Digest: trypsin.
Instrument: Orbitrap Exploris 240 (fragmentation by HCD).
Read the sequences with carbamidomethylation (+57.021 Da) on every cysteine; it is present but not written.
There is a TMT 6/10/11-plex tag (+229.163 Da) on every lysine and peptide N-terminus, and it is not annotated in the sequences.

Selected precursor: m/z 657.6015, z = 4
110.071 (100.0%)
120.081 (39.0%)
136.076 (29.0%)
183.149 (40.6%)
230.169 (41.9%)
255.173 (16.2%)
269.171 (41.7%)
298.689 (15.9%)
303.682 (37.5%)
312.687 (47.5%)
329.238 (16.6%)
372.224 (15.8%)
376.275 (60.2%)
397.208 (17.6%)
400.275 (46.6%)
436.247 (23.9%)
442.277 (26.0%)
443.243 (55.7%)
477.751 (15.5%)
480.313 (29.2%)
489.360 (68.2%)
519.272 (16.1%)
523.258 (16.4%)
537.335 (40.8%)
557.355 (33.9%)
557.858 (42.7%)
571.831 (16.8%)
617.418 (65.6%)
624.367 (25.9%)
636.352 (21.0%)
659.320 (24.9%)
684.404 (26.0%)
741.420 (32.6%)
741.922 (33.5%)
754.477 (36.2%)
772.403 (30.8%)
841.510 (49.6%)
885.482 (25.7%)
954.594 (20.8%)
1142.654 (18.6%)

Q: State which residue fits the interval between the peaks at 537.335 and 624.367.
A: Subtraction gives 87.032, which matches the residue mass of serine (S) (87.032).

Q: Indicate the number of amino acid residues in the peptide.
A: The peptide has 19 residues.

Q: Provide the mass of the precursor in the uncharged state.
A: Using (m/z − 1.00728) × 4, the mass is 2626.377 Da.

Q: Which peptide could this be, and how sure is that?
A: VAHSFNCTPIEGMLSHQLK (confident, 99%)

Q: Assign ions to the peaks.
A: 110.071 is imm(H), 120.081 is imm(F), 230.169 is cleaved tag, 269.171 is b3 2+, 303.682 is b4-H2O 2+, 312.687 is b4 2+, 329.238 is b1, 376.275 is y1, 397.208 is internal PIEG, 400.275 is b2, 443.243 is b6 2+, 489.360 is y2, 523.258 is b7 2+, 537.335 is b3, 571.831 is y8 2+, 617.418 is y3, 624.367 is b4, 636.352 is y9 2+, 741.420 is y11 2+, 741.922 is y11 2+ M+1, 754.477 is y4, 841.510 is y5, 885.482 is b6, 954.594 is y6, 1142.654 is y8